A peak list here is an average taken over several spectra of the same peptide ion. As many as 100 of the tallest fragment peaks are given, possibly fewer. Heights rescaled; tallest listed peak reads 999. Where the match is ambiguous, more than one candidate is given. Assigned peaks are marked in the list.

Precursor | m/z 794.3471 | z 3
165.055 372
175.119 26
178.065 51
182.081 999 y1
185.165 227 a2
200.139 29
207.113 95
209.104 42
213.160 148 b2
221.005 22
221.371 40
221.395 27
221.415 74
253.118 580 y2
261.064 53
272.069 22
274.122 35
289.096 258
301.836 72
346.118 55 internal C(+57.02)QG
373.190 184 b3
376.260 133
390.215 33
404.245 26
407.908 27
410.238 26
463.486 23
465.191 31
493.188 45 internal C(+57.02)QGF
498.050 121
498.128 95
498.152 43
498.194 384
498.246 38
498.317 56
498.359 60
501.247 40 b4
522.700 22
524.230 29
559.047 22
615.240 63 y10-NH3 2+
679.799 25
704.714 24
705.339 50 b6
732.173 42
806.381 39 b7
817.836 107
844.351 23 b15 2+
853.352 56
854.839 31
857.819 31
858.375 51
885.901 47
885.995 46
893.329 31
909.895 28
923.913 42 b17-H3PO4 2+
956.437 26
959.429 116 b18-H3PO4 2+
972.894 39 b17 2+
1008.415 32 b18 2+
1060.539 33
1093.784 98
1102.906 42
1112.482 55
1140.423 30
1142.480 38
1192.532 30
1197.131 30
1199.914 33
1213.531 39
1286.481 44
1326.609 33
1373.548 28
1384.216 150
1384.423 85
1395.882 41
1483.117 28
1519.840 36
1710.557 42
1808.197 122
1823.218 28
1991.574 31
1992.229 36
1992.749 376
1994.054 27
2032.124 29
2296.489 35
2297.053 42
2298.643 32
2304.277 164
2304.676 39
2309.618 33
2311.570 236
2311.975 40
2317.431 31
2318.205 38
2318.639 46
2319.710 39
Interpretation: VIC(+57.02)QGFTGSQGTFHS(+79.97)EQAIAY [50%]; else VIC(+57.02)QGFTGSQGT(+79.97)FHSEQAIAY [30%]; else VIC(+57.02)QGFTGS(+79.97)QGTFHSEQAIAY [20%]
Localization is not certain.
Protein match: Succinate--CoA ligase [ADP-forming] subunit alpha (sucD, P0AGE9)
Organism: Escherichia coli

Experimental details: Sample origin: Escherichia coli. Fragmentation was done with HCD.